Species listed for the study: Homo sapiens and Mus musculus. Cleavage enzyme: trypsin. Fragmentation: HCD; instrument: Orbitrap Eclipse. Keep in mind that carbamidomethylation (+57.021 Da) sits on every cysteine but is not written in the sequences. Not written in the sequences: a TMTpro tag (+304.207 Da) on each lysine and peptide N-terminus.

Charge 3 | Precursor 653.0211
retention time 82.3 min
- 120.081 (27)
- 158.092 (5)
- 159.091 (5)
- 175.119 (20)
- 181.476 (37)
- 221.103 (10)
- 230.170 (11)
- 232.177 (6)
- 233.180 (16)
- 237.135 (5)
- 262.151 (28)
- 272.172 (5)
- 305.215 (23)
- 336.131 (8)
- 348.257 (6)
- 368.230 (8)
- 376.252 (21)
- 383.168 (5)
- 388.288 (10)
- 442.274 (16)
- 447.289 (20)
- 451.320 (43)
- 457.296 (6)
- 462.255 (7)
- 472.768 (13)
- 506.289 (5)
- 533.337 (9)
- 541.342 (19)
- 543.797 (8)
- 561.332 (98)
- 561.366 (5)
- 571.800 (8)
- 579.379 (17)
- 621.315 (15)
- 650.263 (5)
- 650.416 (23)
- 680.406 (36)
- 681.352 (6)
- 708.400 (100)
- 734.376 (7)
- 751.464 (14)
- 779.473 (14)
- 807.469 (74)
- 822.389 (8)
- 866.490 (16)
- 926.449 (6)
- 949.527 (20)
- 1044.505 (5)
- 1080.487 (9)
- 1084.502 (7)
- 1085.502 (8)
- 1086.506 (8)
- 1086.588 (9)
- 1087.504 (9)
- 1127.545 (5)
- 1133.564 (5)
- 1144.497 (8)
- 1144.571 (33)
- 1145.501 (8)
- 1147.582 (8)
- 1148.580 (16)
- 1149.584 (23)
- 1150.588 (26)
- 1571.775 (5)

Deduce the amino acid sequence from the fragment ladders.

Given a precursor m/z of 653.0211 and a charge of 3+, the neutral mass equals 1956.041 Da.

For the y series, read from the C-terminus and start from water plus a proton (19.018):
y1 451.320: +432.302 = K(+304.21)
y2 579.379: +128.059 = Q
y3 650.416: +71.037 = A
y4 751.464: +101.048 = T
y5 866.490: +115.026 = D
y7 1150.588: +284.098 = a gap that fits H + M(+15.99) (order open)
From the final y ion to the full peptide (MH+): 806.46 = unidentified residues

For the b series, read from the N-terminus and start from a proton (1.007):
b1 376.252: +375.245 = A with the terminal +304.21
b2 447.289: +71.037 = A
b3 561.332: +114.043 = N
b4 708.400: +147.068 = F
b5 807.469: +99.069 = V

Result: AANFV[284.098 Da]DTAQK, incomplete where a mass is shown.

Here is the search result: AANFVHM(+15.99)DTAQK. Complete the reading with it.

HM(+15.99) weighs 284.094, for the gap of 284.098.
Total: 1956.038 Da calculated, 1956.041 Da from the precursor.

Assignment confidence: 0.99
Annotation: {"immonium F": 120.08, "internal VH": 237.14, "tag ion": 305.22, "a1": 348.26, "b1": 376.25, "b2": 447.29, "y1": 451.32, "b6 2+": 472.77, "a3": 533.34, "b3": 561.33, "y2-H2O": 561.37, "y2": 579.38, "y3": 650.42, "a4": 680.41, "b4": 708.40, "y4": 751.46, "a5": 779.47, "b5": 807.47, "y5": 866.49, "y6-CH4SO": 949.53, "y7-CH4SO": 1086.59, "y7-NH3": 1133.56, "y7": 1150.59}